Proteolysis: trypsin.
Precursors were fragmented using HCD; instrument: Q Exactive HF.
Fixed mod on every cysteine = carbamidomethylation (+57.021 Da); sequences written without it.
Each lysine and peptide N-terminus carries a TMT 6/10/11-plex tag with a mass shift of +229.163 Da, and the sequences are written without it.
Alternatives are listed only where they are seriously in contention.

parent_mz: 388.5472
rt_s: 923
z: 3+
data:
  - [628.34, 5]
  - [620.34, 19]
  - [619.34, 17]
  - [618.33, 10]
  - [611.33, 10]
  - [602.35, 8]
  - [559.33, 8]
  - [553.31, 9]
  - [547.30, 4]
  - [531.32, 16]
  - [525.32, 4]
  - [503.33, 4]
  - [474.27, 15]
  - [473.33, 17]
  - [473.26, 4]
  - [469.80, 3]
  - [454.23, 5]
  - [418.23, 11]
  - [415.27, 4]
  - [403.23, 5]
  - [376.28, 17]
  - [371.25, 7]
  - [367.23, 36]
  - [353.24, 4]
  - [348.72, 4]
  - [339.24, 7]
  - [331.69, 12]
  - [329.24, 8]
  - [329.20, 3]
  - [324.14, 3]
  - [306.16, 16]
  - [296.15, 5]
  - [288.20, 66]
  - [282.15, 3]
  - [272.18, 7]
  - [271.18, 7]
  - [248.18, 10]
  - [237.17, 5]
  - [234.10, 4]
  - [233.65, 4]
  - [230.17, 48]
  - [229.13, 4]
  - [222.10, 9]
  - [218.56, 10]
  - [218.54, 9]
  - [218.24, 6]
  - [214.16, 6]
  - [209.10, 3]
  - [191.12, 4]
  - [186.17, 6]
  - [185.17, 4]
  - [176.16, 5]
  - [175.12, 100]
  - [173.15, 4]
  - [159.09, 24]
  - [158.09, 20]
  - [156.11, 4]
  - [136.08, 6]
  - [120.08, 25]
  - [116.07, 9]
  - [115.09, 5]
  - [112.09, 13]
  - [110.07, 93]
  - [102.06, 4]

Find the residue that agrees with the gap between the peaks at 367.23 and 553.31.
The spacing of 186.08 matches tryptophan (W), whose residue mass is 186.08.

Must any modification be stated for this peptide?
Nope.

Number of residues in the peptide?
The peptide is 7 residues long.

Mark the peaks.
imm H at 110.07; imm R-17 at 112.09; y1-17 at 158.09; imm W at 159.09; y1 at 175.12; HA internal at 209.10; tag ion at 230.17; y2-17 at 271.18; y2 at 288.20; y5(2+) at 306.16; a1 at 339.24; b1 at 367.23; y3 at 403.23; y4 at 474.27; a2 at 525.32; b2 at 553.31; y5 at 611.33

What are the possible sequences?
#1 HWHADLR - confident, 99%

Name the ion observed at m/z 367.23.
m/z 367.23: b1, the first residue (H), charge 1+.

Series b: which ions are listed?
b1 and b2.